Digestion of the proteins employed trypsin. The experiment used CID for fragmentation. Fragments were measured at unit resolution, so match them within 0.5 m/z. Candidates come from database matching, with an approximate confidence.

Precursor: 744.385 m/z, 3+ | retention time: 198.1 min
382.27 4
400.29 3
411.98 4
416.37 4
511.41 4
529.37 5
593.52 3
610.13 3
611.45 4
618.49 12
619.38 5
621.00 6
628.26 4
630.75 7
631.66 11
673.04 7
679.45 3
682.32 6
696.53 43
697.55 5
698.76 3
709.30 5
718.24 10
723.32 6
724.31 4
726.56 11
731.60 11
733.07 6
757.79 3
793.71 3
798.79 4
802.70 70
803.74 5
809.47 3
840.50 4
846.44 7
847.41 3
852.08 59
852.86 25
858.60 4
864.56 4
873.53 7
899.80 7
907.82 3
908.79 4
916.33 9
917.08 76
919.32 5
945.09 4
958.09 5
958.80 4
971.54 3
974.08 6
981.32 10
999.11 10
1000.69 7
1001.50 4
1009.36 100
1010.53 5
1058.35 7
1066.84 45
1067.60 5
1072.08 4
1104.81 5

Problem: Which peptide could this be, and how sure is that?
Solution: VDGQEVLVMREEDIMAVVAK, 0.99

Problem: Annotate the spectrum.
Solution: b4-18 = 382.27, b4 = 400.29, y4 = 416.37, b5 = 529.37, y6 = 618.49, y6 13C = 619.38, b6 = 628.26, y12(2+) = 696.53, y7 = 731.60, y14(2+) = 802.70, b8 = 840.50, y8 = 846.44, y8 13C = 847.41, y15(2+) = 852.08, y16(2+) = 916.33, b9 = 971.54, y18(2+) = 1009.36, y19(2+) = 1066.84

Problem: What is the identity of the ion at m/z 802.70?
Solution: For m/z 802.70, the assignment is y14(2+): the last 14 residues (LVMREEDIMAVVAK), charge 2+.